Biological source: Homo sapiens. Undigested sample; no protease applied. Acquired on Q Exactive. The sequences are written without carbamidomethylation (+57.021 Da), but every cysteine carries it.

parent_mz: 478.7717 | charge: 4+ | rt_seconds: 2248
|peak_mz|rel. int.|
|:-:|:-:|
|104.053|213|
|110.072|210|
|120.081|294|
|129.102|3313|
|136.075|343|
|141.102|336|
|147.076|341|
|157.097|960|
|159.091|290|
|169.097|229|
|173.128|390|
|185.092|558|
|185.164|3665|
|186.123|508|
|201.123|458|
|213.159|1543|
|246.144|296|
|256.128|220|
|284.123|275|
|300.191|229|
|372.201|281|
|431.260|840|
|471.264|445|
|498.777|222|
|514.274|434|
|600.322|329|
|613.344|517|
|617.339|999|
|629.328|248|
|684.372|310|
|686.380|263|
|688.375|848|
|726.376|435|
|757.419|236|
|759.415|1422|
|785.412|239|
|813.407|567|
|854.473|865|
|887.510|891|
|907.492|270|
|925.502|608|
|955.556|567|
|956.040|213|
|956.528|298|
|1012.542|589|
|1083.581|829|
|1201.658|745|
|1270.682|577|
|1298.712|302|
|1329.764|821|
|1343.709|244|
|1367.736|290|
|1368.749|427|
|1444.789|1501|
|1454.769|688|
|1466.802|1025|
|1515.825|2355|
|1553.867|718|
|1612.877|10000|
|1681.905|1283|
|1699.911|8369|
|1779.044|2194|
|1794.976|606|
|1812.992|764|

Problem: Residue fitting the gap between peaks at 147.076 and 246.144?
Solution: The residue matching the gap of 99.068 is valine (V), residue mass 99.068.

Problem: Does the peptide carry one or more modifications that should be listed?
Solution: Nope.

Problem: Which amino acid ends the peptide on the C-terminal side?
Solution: Alanine [A].

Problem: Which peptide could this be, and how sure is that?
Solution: VLSPADKTNVKAAWGKVGA
Confidence: firm, 99%

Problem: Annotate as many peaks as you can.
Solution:
129.102 → int VG-CO
141.102 → int PA-CO
147.076 → y2+
157.097 → int VG
159.091 → W immonium
169.097 → int PA
173.128 → int LS-CO
185.092 → int SP
185.164 → a2+
186.123 → int GK
201.123 → int LS
213.159 → b2+
246.144 → y3+
256.128 → int SPA
284.123 → int PAD
300.191 → b3+
372.201 → int WGK
431.260 → y5+
617.339 → y6+
688.375 → y7+
759.415 → y8+
887.510 → y9+
956.528 → p++
1201.658 → y12+
1329.764 → y13+
1444.789 → y14+
1515.825 → y15+
1612.877 → y16+
1681.905 → y17-H2O+
1699.911 → y17+
1794.976 → y18-H2O+
1812.992 → y18+

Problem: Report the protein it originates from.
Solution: Hemoglobin subunit alpha (HBA1, P69905), residues 2 to 20.

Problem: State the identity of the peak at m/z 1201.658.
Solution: It is y12+ at m/z 1201.658: the last 12 residues (TNVKAAWGKVGA), charge 1+.

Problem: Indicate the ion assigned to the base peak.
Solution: The ion y16+ gives the peak at m/z 1612.877; it corresponds to the last 16 residues (PADKTNVKAAWGKVGA), charge 1+.

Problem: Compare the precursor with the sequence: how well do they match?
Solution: The error is -0.1 ppm, given a calculated m/z of 478.7717.